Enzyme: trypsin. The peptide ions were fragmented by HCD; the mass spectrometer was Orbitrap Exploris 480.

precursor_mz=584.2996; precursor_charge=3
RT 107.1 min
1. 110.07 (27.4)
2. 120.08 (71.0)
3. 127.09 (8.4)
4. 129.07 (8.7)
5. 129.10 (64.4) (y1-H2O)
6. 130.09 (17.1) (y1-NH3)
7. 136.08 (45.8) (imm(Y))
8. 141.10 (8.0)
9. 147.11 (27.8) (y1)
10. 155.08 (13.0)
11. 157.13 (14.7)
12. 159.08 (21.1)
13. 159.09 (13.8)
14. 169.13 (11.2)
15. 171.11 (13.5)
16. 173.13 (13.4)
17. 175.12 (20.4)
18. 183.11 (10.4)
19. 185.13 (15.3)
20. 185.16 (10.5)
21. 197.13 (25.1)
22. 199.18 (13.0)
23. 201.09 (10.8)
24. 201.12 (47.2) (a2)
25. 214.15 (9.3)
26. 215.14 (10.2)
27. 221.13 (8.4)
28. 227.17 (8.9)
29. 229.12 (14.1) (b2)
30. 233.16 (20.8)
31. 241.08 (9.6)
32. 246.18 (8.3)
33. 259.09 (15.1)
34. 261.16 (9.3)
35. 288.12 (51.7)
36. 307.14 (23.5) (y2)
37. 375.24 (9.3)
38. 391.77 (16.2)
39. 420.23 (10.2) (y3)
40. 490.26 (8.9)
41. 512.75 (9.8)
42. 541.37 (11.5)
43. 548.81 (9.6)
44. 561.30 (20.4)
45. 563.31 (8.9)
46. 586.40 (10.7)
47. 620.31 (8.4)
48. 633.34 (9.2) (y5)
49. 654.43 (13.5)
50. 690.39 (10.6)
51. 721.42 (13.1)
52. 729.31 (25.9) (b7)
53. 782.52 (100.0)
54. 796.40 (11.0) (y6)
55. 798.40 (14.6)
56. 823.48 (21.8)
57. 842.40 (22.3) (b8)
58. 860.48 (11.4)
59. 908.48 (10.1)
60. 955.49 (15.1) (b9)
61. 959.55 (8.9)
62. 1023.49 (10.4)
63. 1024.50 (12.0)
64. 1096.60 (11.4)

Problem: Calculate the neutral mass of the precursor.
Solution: 1749.877 Da, i.e. (m/z − 1.00728) × 3.

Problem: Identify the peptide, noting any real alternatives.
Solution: DLGGRDDLLYNVIC[+57.0215]K
Match probability: 0.99

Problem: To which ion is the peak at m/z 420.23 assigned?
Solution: m/z 420.23 is y3: the last 3 residues (ICK), charge 1+.

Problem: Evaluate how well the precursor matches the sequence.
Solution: The m/z calculates to 584.2979, so the error is +2.9 ppm.